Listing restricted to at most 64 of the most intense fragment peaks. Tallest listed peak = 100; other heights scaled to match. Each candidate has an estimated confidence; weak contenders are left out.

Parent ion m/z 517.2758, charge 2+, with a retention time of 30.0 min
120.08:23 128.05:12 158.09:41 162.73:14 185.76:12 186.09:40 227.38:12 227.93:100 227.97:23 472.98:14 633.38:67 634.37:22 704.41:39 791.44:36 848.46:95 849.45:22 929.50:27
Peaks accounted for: {"y8": 848.46, "y5": 633.38, "a2": 158.09, "b2": 186.09, "y6": 704.41, "y7": 791.44, "F immonium": 120.08}
Matches:
  NAGSAPIFTR, 0.90
Modifications: none; Chemical formula: C45H72N14O14; Theoretical neutral mass: 1032.5352 Da; Precursor error: +1.7 ppm; Bonds covered: 4 of 9; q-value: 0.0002; Residues the ladder does not order: N1-A2, P6-R10

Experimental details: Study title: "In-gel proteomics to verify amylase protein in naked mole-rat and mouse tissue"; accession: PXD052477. The study's record names Mus musculus and Heterocephalus glaber. Cleaved with trypsin. Which instrument and fragmentation? Orbitrap Exploris 480 and HCD.